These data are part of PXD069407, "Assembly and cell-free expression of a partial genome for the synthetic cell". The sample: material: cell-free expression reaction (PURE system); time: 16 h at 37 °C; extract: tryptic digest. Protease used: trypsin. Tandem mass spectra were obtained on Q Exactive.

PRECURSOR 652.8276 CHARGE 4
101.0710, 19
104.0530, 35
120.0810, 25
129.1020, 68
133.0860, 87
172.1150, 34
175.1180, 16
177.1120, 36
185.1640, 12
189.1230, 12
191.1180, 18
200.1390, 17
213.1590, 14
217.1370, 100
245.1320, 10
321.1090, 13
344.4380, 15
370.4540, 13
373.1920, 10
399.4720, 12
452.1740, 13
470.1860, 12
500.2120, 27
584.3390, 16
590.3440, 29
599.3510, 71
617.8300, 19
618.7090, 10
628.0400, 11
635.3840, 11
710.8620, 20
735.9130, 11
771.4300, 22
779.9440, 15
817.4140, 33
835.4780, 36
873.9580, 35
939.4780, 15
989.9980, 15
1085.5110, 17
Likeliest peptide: MIQEQTMLNVADNSGARRVMCIK, high, 90%
Calculated mass: 2607.2754 Da | Share of listed intensity explained: 38% | Cleavages seen: 8 of 22 | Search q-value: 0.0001 | Protein: Large ribosomal subunit protein uL14 (rplN, P0ADY5) | Residues: 1-23 | Stretches of unproven order: M1-I2, E4-Q5, N9-V10, A11-D12, N13-K23
Assigned peaks: 217.1370 a2, 129.1020 y1-H2O, 873.9580 y16^2+, 104.0530 imm. M, 817.4140 y15^2+, 710.8620 y13^2+, 617.8300 y11^2+, 101.0710 imm. Q, 939.4780 y17^2+, 989.9980 y18^2+, 245.1320 b2, 373.1920 b3